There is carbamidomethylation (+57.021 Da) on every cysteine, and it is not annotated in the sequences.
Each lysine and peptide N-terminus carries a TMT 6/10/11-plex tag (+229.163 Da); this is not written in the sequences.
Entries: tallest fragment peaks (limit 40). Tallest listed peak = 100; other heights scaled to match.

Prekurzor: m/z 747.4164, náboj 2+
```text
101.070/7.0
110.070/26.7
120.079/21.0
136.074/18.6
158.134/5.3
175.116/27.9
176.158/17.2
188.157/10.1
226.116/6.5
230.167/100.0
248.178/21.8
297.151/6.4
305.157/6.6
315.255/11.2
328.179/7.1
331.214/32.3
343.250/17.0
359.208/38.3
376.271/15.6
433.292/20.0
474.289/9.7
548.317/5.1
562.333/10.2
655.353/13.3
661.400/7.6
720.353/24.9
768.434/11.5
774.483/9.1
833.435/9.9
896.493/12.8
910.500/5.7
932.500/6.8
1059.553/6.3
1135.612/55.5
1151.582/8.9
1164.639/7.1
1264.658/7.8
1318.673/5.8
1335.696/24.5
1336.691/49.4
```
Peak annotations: 101.070 imm(Q) | 120.079 imm(F) | 136.074 imm(Y) | 175.116 y1 | 230.167 whole tag | 297.151 int PQA | 305.157 y2-17 | 331.214 a1 | 359.208 b1 | 655.353 b4 | 768.434 b5 | 896.493 b6 | 910.500 y7 | 1059.553 b7 | 1135.612 y9
Possible peptides:
1. EPQALQYLFR (confidence 99%)
Mods: only the fixed ones; Calculated monoisotopic mass: 1492.8241 Da; Bond coverage: 7 of 9; Source protein: Serine/threonine-protein phosphatase 2A regulatory subunit B'' subunit gamma (NEMVEDRAFT_v1g161077, A7RNX9); Location: 343-352

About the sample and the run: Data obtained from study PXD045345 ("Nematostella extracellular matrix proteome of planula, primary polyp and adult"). Species of origin: Nematostella vectensis. Conditions of this sample: material: decellularized mesoglea (extracellular matrix). Enzyme: trypsin. Acquired on Q Exactive.